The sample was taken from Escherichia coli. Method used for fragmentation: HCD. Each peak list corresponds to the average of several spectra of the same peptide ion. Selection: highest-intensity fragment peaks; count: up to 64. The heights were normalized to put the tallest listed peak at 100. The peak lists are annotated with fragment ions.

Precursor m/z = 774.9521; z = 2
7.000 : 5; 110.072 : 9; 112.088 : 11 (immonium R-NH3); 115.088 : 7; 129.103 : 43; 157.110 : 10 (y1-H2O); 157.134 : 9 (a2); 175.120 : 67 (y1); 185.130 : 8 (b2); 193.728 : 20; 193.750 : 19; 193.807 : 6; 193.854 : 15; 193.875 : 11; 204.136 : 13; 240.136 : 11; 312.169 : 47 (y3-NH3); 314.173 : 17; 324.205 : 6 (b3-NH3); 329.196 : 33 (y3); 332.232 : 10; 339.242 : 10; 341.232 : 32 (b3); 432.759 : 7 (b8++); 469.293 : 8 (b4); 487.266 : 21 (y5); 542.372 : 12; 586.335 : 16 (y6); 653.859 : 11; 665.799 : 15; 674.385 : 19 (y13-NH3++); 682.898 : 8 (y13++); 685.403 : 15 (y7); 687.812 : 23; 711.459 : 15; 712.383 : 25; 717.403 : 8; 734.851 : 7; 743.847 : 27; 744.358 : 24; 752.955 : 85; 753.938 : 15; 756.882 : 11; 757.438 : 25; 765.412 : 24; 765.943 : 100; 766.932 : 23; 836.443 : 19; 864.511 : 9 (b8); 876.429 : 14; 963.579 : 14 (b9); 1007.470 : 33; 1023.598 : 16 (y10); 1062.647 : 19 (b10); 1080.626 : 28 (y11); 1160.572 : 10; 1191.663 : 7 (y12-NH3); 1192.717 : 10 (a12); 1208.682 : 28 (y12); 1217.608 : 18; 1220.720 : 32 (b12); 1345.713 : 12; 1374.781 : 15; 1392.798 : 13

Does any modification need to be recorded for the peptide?
None.

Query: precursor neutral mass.
In daltons, 1547.890, from (m/z − 1.00728) × 2.

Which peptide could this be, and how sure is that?
ALRQGPQIVVGTPGR
Confidence in the match: 0.99

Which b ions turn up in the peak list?
b2, b3, b4, b8, b9, b10 and b12.